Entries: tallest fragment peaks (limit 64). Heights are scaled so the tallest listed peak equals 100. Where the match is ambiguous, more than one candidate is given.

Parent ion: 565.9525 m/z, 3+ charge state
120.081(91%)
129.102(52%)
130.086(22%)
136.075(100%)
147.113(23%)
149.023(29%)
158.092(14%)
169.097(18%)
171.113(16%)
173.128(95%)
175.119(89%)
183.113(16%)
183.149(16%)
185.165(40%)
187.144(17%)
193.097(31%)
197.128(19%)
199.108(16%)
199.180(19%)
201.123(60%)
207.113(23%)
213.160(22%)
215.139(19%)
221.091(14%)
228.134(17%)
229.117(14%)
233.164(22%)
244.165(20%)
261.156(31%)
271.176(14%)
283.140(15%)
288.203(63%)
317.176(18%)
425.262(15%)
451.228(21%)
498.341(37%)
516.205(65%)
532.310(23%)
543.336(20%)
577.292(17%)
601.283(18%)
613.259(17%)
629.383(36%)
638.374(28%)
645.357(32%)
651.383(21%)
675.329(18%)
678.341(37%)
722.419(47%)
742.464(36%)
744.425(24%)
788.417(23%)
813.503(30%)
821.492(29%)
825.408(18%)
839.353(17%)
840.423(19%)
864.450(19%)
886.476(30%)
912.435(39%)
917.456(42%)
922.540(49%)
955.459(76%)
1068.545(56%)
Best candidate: DKLEDLTDAYASLNK (confidence 0.90)
Error: -0.4 ppm; Bond coverage: 4 of 14; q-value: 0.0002; Taxon: Schistosoma mansoni; Residues whose order the peaks leave open: D1-D5, L6-Y10, A11-L13
Ion assignments:
y1-H2O 129.102
y1-NH3 130.086
imm Y 136.075
y1 147.113
y2 261.156
y5 532.310
b5 601.283
y6-NH3 678.341
b8-H2O 912.435
Further peaks fit a co-eluting peptide: SLLNTVIDSDNVHLR, 3+, precursor 565.97. Ions: y1 175.119, b2 201.123, y2 288.203, y3 425.262, y5 638.374, y8 955.459, y9 1068.545

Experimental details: The sample originates from Schistosoma mansoni. Adult worms perfused from mice at 45 days, fixed in RNAlater, microdissected; sonicated, RapiGest denaturation, reduction/alkylation, trypsin digestion; nano-LC-MS/MS DDA on Q Exactive HF, Orbitrap Fusion (CID/HCD) or Q Exactive (geLC). Recorded for this sample: material: male head; time: adult, 45 days after mouse infection; sex: male. The peptides result from digestion with trypsin.